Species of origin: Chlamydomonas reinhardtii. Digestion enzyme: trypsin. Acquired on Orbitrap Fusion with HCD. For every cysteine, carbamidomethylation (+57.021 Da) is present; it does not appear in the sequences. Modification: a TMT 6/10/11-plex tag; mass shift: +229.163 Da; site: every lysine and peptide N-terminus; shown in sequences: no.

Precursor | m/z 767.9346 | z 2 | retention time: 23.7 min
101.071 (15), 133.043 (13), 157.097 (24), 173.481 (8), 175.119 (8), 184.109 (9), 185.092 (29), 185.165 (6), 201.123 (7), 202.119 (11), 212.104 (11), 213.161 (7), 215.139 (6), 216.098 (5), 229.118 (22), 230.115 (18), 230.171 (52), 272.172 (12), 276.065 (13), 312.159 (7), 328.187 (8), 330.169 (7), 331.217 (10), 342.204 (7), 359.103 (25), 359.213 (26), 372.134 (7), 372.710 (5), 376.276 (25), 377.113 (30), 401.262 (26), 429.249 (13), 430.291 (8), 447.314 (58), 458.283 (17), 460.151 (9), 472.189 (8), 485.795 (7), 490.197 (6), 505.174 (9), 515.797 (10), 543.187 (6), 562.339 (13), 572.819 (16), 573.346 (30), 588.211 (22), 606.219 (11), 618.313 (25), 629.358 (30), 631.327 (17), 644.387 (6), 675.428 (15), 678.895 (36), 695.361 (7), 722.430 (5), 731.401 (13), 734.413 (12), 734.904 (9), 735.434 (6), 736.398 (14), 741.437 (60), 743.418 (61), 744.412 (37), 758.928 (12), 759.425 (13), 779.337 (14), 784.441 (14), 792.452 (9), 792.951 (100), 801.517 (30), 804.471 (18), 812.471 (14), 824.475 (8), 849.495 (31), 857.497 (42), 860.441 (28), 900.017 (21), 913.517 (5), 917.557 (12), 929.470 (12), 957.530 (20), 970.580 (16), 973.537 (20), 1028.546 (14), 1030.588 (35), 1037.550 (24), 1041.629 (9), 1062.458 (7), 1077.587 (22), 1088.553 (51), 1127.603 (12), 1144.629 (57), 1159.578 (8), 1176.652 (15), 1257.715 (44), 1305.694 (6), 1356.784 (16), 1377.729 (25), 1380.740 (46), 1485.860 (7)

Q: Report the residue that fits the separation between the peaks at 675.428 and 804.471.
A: gap=129.043; residue=glutamate (E); residue mass=129.043

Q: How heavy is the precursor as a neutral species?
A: Subtract 1.00728 from the m/z and multiply the result by 2: 1533.855 Da.

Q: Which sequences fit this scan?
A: EVCIELDAK
Posterior probability: 0.99
Alternative assignments: none found

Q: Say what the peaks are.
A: imm C(cam) at 133.04 | intact tag at 230.17 | a1 at 331.22 | b1 at 359.21 | y1 at 376.28 | a2 at 430.29 | y2 at 447.31 | b2 at 458.28 | y3 at 562.34 | b3 at 618.31 | y4 at 675.43 | b4 at 731.40 | precursor-H2O²⁺ at 758.93 | precursor-NH3²⁺ at 759.43 | y5 at 804.47 | b5 at 860.44 | y6 at 917.56 | b6 at 973.54 | y7 at 1077.59 | b7 at 1088.55 | b8 at 1159.58 | y8 at 1176.65

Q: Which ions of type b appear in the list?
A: b1, b2, b3, b4, b5, b6, b7 and b8.